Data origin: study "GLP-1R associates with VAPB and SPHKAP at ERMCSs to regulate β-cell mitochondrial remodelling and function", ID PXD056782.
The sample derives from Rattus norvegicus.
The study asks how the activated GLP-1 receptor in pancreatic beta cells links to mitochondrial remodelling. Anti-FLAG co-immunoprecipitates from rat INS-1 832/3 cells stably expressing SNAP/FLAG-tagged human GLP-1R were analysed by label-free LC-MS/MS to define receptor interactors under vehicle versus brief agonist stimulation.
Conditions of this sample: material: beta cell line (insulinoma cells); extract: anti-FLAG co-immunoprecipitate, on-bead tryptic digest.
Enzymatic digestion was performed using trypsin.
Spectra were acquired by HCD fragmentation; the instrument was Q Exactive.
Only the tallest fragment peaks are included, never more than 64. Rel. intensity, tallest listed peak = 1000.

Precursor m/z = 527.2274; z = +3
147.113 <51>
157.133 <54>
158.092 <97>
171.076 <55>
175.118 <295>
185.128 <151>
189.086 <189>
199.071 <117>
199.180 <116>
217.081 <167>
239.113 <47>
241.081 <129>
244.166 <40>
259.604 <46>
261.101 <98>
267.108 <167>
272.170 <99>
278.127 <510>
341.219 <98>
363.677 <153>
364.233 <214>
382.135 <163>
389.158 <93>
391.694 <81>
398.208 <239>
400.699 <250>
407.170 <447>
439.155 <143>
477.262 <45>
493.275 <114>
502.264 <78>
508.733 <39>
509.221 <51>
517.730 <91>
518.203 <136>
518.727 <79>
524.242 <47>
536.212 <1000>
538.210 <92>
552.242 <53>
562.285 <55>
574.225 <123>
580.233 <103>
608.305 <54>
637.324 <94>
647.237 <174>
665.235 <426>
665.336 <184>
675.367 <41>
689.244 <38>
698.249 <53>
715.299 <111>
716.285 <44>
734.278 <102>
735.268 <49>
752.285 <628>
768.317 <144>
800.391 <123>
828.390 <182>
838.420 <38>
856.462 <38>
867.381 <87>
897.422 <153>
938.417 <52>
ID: IIHEDGYSEEECR [almost certain]
Modified residues: none | Formula: C65H98N18O26S | Monoisotopic mass: 1578.6620 Da | Precursor mass error: -1.1 ppm | Intensity explained: 57% | Stretches of unproven order: I1-H3, G6-Y7, S8-E9
Fragment assignments: 158.092 = y_1-NH3, 175.118 = y_1, 189.086 = internal-SE-CO, 199.071 = internal-SE-H2O, 199.180 = a_2, 217.081 = internal-SE, 239.113 = internal-HE-CO, 259.604 = y_4-H2O++, 261.101 = y_2-NH3, 267.108 = internal-HE, 278.127 = y_2, 364.233 = b_3, 382.135 = internal-HED, 389.158 = y_3-H2O, 407.170 = y_3, 439.155 = internal-HEDG, 493.275 = b_4, 518.203 = y_4-H2O, 536.212 = y_4, 608.305 = b_5, 734.278 = y_6-H2O, 752.285 = y_6, 800.391 = a_7, 828.390 = b_7